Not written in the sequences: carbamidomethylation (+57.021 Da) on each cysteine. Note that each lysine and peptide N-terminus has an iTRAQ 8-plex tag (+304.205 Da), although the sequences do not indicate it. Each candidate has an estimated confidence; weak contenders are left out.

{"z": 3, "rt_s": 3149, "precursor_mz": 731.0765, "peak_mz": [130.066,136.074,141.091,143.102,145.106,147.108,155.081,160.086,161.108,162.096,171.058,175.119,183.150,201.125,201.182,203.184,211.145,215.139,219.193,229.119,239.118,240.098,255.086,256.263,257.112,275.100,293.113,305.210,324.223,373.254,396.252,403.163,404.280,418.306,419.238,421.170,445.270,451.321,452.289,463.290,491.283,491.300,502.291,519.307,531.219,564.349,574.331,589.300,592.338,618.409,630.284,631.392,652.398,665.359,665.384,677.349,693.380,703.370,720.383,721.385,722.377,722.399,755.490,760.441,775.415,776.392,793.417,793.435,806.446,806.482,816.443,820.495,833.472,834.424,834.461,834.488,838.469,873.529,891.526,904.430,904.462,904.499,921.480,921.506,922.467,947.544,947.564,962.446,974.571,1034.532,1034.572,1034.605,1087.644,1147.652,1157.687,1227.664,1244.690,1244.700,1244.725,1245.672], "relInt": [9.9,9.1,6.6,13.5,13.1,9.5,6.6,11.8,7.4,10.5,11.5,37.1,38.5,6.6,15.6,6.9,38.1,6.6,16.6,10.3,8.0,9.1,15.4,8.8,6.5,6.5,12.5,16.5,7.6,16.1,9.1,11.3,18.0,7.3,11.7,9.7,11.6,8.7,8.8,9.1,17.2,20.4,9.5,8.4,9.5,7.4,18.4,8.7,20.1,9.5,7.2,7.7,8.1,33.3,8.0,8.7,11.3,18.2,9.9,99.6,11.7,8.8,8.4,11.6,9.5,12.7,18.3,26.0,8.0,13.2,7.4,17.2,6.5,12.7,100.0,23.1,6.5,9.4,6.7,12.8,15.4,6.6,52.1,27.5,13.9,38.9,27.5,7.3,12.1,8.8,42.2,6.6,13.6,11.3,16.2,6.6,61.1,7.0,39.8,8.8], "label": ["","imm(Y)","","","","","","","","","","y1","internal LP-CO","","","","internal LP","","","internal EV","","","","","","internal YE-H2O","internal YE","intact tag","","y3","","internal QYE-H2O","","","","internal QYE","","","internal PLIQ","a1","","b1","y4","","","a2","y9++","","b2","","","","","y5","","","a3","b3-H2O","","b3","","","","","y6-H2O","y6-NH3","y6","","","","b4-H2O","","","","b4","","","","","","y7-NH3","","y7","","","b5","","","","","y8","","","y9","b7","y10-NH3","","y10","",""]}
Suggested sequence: WTELLPLIQQYEVVR
Conf.: 90%
Modified residues: only the fixed ones
Precursor mass error: -12.7 ppm
Explained intensity: 50%
Bonds covered: 13 of 14
Protein's organism: Mus musculus
Neutral mass: 2190.208 Da

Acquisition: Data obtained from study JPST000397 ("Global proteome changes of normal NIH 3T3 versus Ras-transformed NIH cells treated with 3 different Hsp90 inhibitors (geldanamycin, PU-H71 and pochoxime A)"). The sample under study is from Mus musculus. An isogenic pair of normal and Ras-transformed NIH-3T3 mouse fibroblasts was used to test how three chemically different Hsp90 inhibitors (geldanamycin, PU-H71, pochoxime A) change the proteome, and whether transformed cells are more sensitive. Cells were treated at IC25 doses or with DMSO for 24 h, and the eight conditions were multiplexed with iTRAQ 8-plex in three biological experiments, each fractionated before LC-MS/MS. The protein sample was treated with trypsin for digestion. Mass spectrometer used: TripleTOF 5600.